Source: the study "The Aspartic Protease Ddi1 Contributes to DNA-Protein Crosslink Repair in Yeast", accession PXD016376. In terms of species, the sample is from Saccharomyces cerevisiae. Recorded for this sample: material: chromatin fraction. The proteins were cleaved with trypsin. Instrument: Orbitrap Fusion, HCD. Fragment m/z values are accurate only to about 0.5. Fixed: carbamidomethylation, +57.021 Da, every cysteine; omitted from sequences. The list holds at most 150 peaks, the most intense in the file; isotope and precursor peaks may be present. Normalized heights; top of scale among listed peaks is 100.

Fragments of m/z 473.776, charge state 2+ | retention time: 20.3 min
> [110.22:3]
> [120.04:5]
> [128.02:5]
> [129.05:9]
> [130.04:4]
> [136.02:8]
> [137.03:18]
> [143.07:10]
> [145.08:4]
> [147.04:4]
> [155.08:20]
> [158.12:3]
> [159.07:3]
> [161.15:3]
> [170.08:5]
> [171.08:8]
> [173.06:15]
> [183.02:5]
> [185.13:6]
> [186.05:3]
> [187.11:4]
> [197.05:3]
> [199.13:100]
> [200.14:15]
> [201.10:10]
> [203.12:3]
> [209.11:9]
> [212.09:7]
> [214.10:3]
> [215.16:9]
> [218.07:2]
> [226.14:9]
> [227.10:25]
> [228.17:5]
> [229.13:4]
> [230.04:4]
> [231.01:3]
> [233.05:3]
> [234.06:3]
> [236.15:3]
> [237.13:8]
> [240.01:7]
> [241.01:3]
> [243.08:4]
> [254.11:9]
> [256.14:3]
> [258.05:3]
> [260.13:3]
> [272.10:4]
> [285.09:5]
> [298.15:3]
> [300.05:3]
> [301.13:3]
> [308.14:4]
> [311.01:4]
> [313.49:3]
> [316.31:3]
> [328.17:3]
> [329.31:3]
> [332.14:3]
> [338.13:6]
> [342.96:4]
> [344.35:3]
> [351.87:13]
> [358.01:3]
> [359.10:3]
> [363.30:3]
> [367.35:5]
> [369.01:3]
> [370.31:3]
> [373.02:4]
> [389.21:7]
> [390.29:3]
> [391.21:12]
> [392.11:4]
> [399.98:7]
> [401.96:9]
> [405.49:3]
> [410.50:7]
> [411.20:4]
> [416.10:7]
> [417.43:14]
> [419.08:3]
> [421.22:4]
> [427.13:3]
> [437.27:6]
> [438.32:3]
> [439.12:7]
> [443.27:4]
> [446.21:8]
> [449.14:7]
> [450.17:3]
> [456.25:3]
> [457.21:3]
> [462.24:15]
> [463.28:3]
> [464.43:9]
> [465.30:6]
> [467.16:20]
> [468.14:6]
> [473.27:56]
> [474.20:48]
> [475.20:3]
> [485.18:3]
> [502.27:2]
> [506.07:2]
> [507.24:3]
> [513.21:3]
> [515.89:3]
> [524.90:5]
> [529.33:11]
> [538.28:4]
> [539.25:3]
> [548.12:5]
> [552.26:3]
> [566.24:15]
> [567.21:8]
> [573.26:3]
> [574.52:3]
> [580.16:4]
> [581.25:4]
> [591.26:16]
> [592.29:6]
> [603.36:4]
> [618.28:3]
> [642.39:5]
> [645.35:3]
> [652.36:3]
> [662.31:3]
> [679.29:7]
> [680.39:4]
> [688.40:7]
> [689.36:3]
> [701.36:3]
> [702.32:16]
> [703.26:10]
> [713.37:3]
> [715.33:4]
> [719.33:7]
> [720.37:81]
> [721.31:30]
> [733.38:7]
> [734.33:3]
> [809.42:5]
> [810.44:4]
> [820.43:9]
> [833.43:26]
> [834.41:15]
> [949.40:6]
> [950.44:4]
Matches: {"LLEEAHVK(+8)": "99%"}
Monoisotopic mass: 945.5375 Da
Intensity explained: 41%
Taxon: Saccharomyces cerevisiae
Observed mass: 945.537 Da
Residues the ladder does not order: none
Assignments: y1-H2O at 137.03, y1 at 155.08, a2 at 199.13, b2-H2O at 209.11, b2 at 227.10, y2-H2O at 236.15, y2-NH3 at 237.13, y2 at 254.11, a3 at 328.17, b3-H2O at 338.13, y3 at 391.21, y3 isotope at 392.11, y7^2+ at 417.43, y4 at 462.24, y4 isotope at 463.28, b4-H2O at 467.16, b4-H2O isotope at 468.14, b4 at 485.18, b5-H2O at 538.28, y5-H2O at 573.26, y5 at 591.26, y5 isotope at 592.29, y6-H2O at 702.32, y6 at 720.37, y6 isotope at 721.31, y7 at 833.43, y7 isotope at 834.41